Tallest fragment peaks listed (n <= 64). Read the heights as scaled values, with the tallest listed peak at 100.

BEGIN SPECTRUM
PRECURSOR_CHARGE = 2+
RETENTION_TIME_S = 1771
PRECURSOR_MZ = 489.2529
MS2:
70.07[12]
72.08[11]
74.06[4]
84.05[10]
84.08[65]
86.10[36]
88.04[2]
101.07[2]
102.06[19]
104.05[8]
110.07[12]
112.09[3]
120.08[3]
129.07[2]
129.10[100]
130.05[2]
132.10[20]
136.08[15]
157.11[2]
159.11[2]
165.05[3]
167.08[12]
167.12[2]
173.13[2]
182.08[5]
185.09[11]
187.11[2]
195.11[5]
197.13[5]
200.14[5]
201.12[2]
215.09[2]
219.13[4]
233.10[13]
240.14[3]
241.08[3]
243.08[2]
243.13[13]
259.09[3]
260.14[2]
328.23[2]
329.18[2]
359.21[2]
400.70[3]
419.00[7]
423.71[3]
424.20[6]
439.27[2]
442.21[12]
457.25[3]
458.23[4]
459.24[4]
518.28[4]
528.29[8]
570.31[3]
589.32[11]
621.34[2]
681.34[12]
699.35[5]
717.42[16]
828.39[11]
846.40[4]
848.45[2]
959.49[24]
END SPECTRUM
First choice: EMKAKEEL
Confidence: 0.99
Next best: -
Elemental formula: C41H72N10O15S
Monoisotopic mass: 976.4899 Da
Explained intensity: 46%
Cleavages seen: 5 of 7
Source protein: TATA element modulatory factor (TMF1, P82094)
Residues: 689-696
Peaks accounted for:
84.05 → immonium E-18
84.08 → immonium K-17
86.10 → immonium L/I
102.06 → a1
104.05 → immonium M
132.10 → y1
233.10 → a2
243.08 → b2-18
243.13 → y2-18
328.23 → internal KAK
329.18 → internal AKE
359.21 → y6^2+
423.71 → b7^2+
442.21 → b4-18
458.23 → internal AKEE
518.28 → y4
570.31 → b5-18
589.32 → y5
699.35 → b6-18
717.42 → y6
828.39 → b7-18
846.40 → b7
848.45 → y7

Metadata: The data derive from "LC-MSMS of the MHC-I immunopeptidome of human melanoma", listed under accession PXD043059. The origin of the sample is Homo sapiens. The sample: extract: MHC class I immunoprecipitated peptides. Peptides analyzed as is, no protease digest. Spectrometer: orbitrap.